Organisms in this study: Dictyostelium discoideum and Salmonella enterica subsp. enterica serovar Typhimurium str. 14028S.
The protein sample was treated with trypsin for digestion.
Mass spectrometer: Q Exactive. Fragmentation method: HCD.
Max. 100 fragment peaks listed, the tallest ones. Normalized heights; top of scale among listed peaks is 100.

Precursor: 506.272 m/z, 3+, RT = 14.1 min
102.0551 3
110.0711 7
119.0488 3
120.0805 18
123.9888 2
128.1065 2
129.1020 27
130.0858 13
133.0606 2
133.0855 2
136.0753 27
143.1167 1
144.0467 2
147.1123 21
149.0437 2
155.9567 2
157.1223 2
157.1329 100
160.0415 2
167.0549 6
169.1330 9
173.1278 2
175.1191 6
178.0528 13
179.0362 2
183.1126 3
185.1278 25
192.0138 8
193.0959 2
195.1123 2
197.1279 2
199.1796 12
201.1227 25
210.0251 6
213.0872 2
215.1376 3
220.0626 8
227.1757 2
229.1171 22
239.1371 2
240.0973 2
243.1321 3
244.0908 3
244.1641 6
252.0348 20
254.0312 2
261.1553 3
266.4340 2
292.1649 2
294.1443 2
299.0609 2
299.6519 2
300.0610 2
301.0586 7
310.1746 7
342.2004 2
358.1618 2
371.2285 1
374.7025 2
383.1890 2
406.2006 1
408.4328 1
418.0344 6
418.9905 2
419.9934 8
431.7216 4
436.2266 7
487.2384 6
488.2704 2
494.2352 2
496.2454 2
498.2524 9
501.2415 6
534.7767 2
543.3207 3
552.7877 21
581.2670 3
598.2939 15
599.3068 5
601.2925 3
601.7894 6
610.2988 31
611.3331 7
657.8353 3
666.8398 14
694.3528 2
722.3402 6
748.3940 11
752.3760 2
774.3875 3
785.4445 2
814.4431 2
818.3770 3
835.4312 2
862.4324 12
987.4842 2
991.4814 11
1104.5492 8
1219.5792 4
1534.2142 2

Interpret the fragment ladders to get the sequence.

For precursor m/z 506.272 and charge 3+: neutral mass 1515.794 Da.

y series, read from the C-terminus, beginning at water plus a proton (19.018):
y1 147.1123: +128.0945 = K
y2 310.1746: +163.0623 = Y
y4 498.2524: +188.0778 = tentatively G + M, or S + T, order unknown
y5 611.3331: +113.0807 = L/I
y6 748.3940: +137.0609 = H
y7 862.4324: +114.0384 = N
y8 991.4814: +129.0490 = E
y9 1104.5492: +113.0678 = L/I
y10 1219.5792: +115.0300 = D
From the end of the y ladder to the whole peptide (MH+): 297.22 = a gap that this step does not resolve

From these steps alone: [297.22]DLENHL[188.0778]YK. Read L as L or I.

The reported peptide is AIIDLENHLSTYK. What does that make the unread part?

The gap of 297.22 is AII, calculated 297.205.
The gap of 188.0778 is ST, calculated 188.080.
Its calculated mass is 1515.793 Da, and the precursor gives 1515.794.

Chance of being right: 99%
Assignments: a(2) at 157.13, y(10)^2 at 610.30, y(1)-18 at 129.10, Y immonium at 136.08, b(2) at 185.13, LS internal at 201.12, ID internal at 229.12, y(1) at 147.11, y(9)^2 at 552.79, y(11)^2 at 666.84, y(1)-17 at 130.09, y(7) at 862.43, II-28 internal at 199.18, y(6) at 748.39, y(8) at 991.48, y(4) at 498.25, y(9) at 1104.55, y(2) at 310.17, H immonium at 110.07, y(5) at 611.33, y(10)-17^2 at 601.79, y(8)-18^2 at 487.24, y(10) at 1219.58, y(7)^2 at 431.72, LE internal at 243.13, E immonium at 102.06, EN internal at 244.09, y(10)-18^2 at 601.29, LS-18 internal at 183.11, y(11)-18^2 at 657.84, LE-28 internal at 215.14, y(8)^2 at 496.25, y(2)-18 at 292.16, LS-28 internal at 173.13, IID internal at 342.20, b(7)-17 at 752.38, II internal at 227.18, DLE internal at 358.16, y(6)^2 at 374.70, LENH internal at 494.24